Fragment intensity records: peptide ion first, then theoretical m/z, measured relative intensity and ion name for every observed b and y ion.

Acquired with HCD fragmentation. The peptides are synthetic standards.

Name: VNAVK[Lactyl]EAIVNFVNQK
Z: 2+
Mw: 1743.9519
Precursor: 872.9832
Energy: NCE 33
masses: [147.113,214.119,285.156,384.224,389.214,488.283,584.340,635.351,713.383,749.394,848.462,961.547,1032.584,1161.626,1361.742]
heights: [27,52,100,9,37,13,12,14,7,34,25,16,35,39,34]
annotation: ["y1","b2","b3","b4","y3","y4","b5","y5","b6","y6","y7","y8","y9","y10","y11"]

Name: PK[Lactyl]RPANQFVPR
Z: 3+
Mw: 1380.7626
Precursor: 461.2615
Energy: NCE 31
masses: [136.589,175.119,186.124,227.642,259.658,272.172,276.169,298.176,311.687,323.687,368.709,371.240,432.738,454.277,464.754,506.272,518.309,542.804,555.806,622.367,642.862,646.367,736.410,760.410,831.447,864.469,928.500,1011.537,1110.605]
heights: [2,25,2,11,3,53,7,11,18,1,23,41,51,10,3,19,57,33,5,12,100,22,15,6,2,7,8,2,2]
annotation: ["y2^2+","y1","y3^2+","b3^2+","y4^2+","y2","b4^2+","b2","b5^2+","y5^2+","b6^2+","y3","b7^2+","b3","y8^2+","b8^2+","y4","y9^2+","b9^2+","b5","y10^2+","y5","b6","y6","y7","b7","y8","b8","b9"]

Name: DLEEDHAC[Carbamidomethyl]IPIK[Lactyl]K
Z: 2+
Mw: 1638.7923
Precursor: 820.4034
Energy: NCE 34
masses: [147.113,229.118,347.229,358.161,460.313,557.366,670.450,739.289,810.326]
heights: [29,21,100,6,6,77,5,19,27]
annotation: ["y1","b2","y2","b3","y3","y4","y5","b6","b7"]

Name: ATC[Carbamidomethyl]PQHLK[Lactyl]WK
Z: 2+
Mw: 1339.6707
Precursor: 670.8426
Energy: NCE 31
masses: [147.113,173.092,333.192,392.229,456.259,504.785,533.308,584.800,597.790,646.392,783.451,911.510,1008.562,1194.572]
heights: [36,17,40,2,3,41,18,1,3,20,25,5,100,1]
annotation: ["y1","b2","y2","y5^2+","y6^2+","y7^2+","y3","y8^2+","b9^2+","y4","y5","y6","y7","b9"]

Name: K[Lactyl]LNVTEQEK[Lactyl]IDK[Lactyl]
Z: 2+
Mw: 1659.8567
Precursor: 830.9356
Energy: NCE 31
masses: [219.134,314.207,334.161,379.208,428.250,447.245,452.735,527.319,617.314,628.366,647.361,664.359,776.404,885.468,904.462,1014.510,1033.505,1134.552,1214.626,1233.621,1347.664,1460.748]
heights: [5,100,15,1,47,8,2,11,6,3,16,1,8,1,15,2,2,28,1,7,15,5]
annotation: ["y1","b2","y2","b6^2+","b3","y3","y6^2+","b4","y9^2+","b5","y4","b10^2+","y5","b7","y6","b8","y7","y8","b9","y9","y10","y11"]

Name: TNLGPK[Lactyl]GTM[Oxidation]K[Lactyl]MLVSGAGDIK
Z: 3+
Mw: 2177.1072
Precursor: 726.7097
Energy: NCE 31
masses: [147.113,216.098,260.197,329.182,375.224,386.203,503.282,560.304,594.800,647.336,683.372,716.862,746.404,848.436,859.488,959.966,988.477,990.529,1188.593,1190.645,1319.633,1495.750]
heights: [100,82,51,77,37,24,7,53,19,96,20,3,56,48,62,6,13,31,13,11,7,1]
annotation: ["y1","b2","y2","b3","y3","b4","y5","y6","b10^2+","y7","b6","b12^2+","y8","y15^2+","y9","b18^2+","b9","y10","b10","y11","b11","y14"]

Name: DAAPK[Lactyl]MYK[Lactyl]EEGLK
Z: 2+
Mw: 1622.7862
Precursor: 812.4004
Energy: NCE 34
masses: [147.113,187.071,258.108,260.197,317.218,446.261,555.277,575.304,635.323,683.850,719.368,775.420,938.483,1069.523,1178.540,1269.640,1366.692,1437.729]
heights: [21,92,12,5,18,18,2,18,5,100,4,22,54,88,1,37,58,3]
annotation: ["y1","b2","b3","y2","y3","y4","b5","y5","y9^2+","y10^2+","y11^2+","y6","y7","y8","b9","y9","y10","y11"]

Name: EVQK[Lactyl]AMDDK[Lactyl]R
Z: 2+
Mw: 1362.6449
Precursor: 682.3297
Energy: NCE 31
masses: [175.119,229.118,357.177,368.668,375.235,380.189,490.262,557.293,568.274,605.289,628.330,736.329,807.367,874.398,1007.483,1135.541]
heights: [81,32,10,2,53,2,27,6,3,35,1,54,100,1,43,10]
annotation: ["y1","b2","b3","y5^2+","y2","b6^2+","y3","b4","y8^2+","y4","b5","y5","y6","b7","y7","y8"]

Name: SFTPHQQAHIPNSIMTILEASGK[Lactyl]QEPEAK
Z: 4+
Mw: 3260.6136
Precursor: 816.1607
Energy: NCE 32
masses: [147.113,218.150,235.108,336.155,351.177,383.193,444.245,451.235,479.746,482.569,491.259,517.744,523.262,558.780,570.267,573.288,574.286,597.626,622.812,623.302,673.342,679.834,679.844,701.346,723.350,736.386,779.892,826.384,845.412,895.936,897.421,901.463,952.478,952.488,958.484,1009.020,1009.845,1034.480,1045.516,1073.541,1109.060,1114.578,1116.553,1147.564,1244.617,1245.596,1346.684,1358.660,1358.680]
heights: [41,31,18,6,4,5,100,5,5,5,4,8,8,3,6,12,17,4,6,5,28,2,2,34,32,7,15,6,40,43,1,18,17,17,35,33,4,3,47,20,1,1,14,40,4,23,1,1,1]
annotation: ["y1","y2","b2","b3","y6^2+","b10^3+","y4","y7^2+","y8^2+","b13^3+","y13^3+","b9^2+","y9^2+","y10^2+","b5","y5","b10^2+","b16^3+","b11^2+","y11^2+","y18^3+","b12^2+","y12^2+","y6","b13^2+","y13^2+","b14^2+","b7","b15^2+","b16^2+","b8","y7","b17^2+","y17^2+","y8","b18^2+","y27^3+","b9","y9","b19^2+","b20^2+","y20^2+","y10","b10","b11","y11","y24^2+","b12","y12"]

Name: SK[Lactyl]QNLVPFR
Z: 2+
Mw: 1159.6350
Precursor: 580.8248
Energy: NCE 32
masses: [175.119,288.155,322.187,416.214,419.240,437.251,518.309,530.257,631.393,643.341,742.409,745.436,873.494]
heights: [100,21,4,7,53,1,15,4,5,5,1,18,22]
annotation: ["y1","b2","y2","b3","y3","y7^2+","y4","b4","y5","b5","b6","y6","y7"]

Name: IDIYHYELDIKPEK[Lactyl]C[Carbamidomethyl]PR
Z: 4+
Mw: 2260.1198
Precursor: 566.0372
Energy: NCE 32
masses: [175.119,229.118,272.172,367.202,505.266,642.325,696.343,761.361,805.388,934.430,1047.515,1162.542]
heights: [40,100,27,3,2,1,2,6,4,22,7,39]
annotation: ["y1","b2","y2","y8^3+","b4","b5","b16^3+","y5","b6","b7","b8","b9"]

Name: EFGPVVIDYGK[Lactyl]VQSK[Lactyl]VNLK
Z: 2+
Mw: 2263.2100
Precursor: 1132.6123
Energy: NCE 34
masses: [147.113,374.240,473.308,629.329,673.424,760.456,888.515,987.583,1244.721,1407.784,1522.811,1635.895,1734.964]
heights: [57,96,52,37,28,64,94,55,100,56,97,95,74]
annotation: ["y1","y3","y4","b6","y5","y6","y7","y8","y10","y11","y12","y13","y14"]

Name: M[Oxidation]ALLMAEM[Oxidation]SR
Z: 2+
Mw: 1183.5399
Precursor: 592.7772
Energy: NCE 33
masses: [175.119,219.080,262.151,332.164,409.186,445.248,483.741,538.229,576.288,609.266,740.307,853.391,966.475,1037.512]
heights: [52,79,35,100,8,10,3,15,4,43,78,86,33,9]
annotation: ["y1","b2","y2","b3","y3","b4","y8^2+","y4","b5","y5","y6","y7","y8","y9"]

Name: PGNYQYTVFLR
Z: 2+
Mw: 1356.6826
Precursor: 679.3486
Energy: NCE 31
masses: [155.081,175.119,269.124,288.203,432.188,435.271,534.340,560.246,602.311,635.388,723.310,798.451,824.357,923.426,926.509,1070.494,1089.573,1183.578,1203.616,1260.637]
heights: [89,100,100,25,34,24,26,15,3,58,5,95,1,1,84,5,43,1,32,42]
annotation: ["b2","y1","b3","y2","b4","y3","y4","b5","y9^2+","y5","b6","y6","b7","b8","y7","b9","y8","b10","y9","y10"]